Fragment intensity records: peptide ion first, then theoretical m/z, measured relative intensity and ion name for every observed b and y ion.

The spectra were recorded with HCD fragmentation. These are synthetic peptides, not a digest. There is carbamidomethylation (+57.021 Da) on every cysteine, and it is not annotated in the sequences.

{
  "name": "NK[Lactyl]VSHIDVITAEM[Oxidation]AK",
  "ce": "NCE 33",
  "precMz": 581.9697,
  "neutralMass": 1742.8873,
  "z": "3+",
  "mzs": [666.31, 315.17, 433.72, 965.51, 866.44, 779.40, 565.27, 993.49, 365.19, 501.27, 815.43, 147.11, 494.23, 1106.58, 218.15, 638.33, 665.84, 622.32, 878.47, 483.26, 414.23, 751.41, 590.32, 319.67, 333.66, 390.20, 1078.59, 1330.67],
  "intensities": [100, 63, 47, 47, 45, 37, 36, 27, 24, 22, 21, 20, 20, 17, 16, 15, 14, 12, 12, 10, 9, 8, 8, 7, 6, 5, 3, 2],
  "annotation": ["y6", "b2", "b7^2", "b8", "b7", "y7", "y5", "y9", "y3", "b4", "y14^2", "y1", "y4", "y10", "y2", "b5", "y12^2", "y11^2", "y8", "b8^2", "b3", "b6", "b10^2", "b5^2", "y6^2", "y7^2", "b9", "y12"]
}

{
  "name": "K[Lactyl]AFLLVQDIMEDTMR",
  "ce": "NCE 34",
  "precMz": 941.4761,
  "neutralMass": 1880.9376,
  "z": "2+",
  "mzs": [419.23, 175.12, 1237.56, 272.16, 895.40, 1138.49, 1350.64, 532.31, 407.21, 782.32],
  "intensities": [100, 65, 33, 26, 25, 23, 20, 17, 15, 12],
  "annotation": ["b3", "y1", "y10", "b2", "y7", "y9", "y11", "b4", "y3", "y6"]
}

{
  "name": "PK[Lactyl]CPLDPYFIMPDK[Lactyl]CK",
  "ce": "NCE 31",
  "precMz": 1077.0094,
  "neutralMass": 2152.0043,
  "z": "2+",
  "mzs": [298.18, 555.26, 147.11, 963.46, 923.94, 850.38, 668.34],
  "intensities": [100, 15, 14, 5, 3, 3, 2],
  "annotation": ["b2", "b4", "y1", "y7", "b14^2", "y6", "b5"]
}

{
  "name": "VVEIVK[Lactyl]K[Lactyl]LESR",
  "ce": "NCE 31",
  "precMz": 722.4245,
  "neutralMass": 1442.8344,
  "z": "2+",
  "mzs": [199.14, 1003.58, 904.51, 328.19, 1245.70, 704.39, 1116.66, 391.19, 262.15, 504.28, 441.27, 175.12, 452.76, 502.29, 540.34, 558.83, 940.57, 1344.77, 623.36, 740.46, 1182.70],
  "intensities": [100, 94, 86, 85, 72, 71, 40, 39, 39, 39, 31, 26, 13, 10, 6, 5, 5, 4, 4, 3, 1],
  "annotation": ["b2", "y7", "y6", "b3", "y9", "y5", "y8", "y3", "y2", "y4", "b4", "y1", "y6^2", "y7^2", "b5", "y8^2", "b7", "y10", "y9^2", "b6", "b9"]
}

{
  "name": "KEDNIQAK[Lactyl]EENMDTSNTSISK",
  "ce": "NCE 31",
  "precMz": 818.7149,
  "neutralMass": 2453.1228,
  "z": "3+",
  "mzs": [952.46, 234.14, 1083.50, 837.43, 147.11, 736.38, 799.39, 600.30, 999.51, 1197.54, 535.31, 434.26, 258.14, 728.36, 1257.60, 1128.55, 487.21, 649.35, 809.36, 1371.64, 686.32, 500.26, 542.25, 564.78, 347.23, 1154.52, 364.68, 1054.46, 1455.63, 1726.78],
  "intensities": [100, 94, 92, 85, 77, 61, 44, 43, 40, 39, 39, 37, 29, 27, 23, 20, 19, 19, 18, 16, 16, 13, 11, 8, 8, 7, 4, 3, 2, 1],
  "annotation": ["y9", "y2", "y10", "y8", "y1", "y7", "b7", "b5", "b8", "y11", "y5", "y4", "b2", "b6", "b10", "b9", "b4", "y6", "b13^2", "b11", "b11^2", "b8^2", "y10^2", "b9^2", "y3", "b20^2", "b6^2", "b18^2", "y13", "y15"]
}